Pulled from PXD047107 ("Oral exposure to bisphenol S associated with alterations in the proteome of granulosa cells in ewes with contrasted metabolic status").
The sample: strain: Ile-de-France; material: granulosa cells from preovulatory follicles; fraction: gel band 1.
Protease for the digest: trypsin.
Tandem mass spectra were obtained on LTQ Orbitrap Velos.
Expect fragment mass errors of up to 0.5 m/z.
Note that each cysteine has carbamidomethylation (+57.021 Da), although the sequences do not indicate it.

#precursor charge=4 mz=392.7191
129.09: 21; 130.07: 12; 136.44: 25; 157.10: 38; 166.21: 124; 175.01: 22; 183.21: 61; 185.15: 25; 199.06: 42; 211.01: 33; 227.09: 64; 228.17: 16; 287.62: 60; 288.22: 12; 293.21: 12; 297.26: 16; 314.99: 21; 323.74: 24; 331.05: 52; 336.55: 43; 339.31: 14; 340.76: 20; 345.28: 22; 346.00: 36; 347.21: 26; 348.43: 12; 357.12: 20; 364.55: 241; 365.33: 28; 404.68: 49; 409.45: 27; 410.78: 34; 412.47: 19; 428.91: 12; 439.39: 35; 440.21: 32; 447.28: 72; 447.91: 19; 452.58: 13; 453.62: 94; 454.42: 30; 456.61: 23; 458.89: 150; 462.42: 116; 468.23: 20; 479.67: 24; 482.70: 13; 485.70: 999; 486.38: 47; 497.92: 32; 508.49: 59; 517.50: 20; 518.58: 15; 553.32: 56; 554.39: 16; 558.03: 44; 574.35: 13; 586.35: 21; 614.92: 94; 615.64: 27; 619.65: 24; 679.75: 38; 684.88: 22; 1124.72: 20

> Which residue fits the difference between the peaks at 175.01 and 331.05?
A gap of 156.04 fits arginine (R), residue mass 156.10.

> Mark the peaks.
mz,ion
166.21,y(2)++
175.01,y(1)
211.01,b(2)
287.62,y(4)++
331.05,y(2)
453.62,y(11)+++
458.89,y(7)++
485.70,y(12)+++
497.92,b(9)++
614.92,y(10)++

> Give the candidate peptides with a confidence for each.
{"LPENVVVKDQDRR": "99%"}

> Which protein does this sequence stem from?
Uncharacterized protein (LOC101116892, A0AC11BCX1), residues 84 to 96; number of other genes with the same peptide: 2.

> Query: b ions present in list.
b2 and b9.

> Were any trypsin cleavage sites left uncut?
2, after K8 and R12.

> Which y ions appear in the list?
y1, y2, y4, y7, y10, y11 and y12.